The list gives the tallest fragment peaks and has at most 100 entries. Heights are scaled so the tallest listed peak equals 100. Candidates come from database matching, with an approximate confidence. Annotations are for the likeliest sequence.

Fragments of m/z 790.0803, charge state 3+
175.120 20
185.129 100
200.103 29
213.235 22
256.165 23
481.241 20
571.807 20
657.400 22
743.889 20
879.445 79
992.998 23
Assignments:
175.12	y1
657.40	y6
571.81	y10^2+
743.89	y14^2+
879.45	y17^2+
993.00	y19^2+
185.13	b2
256.17	b3
481.24	b5-NH3
200.10	internal AQ
Plausible peptides: {"LAAQNLGDVASADDVRDLVNGVR": "90%"}
Formula: C98H166N32O36
Precursor error: +2.0 ppm
Matched intensity: 94%
Cleavages seen: 8 of 22
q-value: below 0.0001

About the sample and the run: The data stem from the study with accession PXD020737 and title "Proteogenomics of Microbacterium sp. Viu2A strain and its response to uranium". The biological source of the sample is Microbacterium sp. The digesting enzyme was trypsin. Tandem mass spectra were obtained on Q Exactive HF.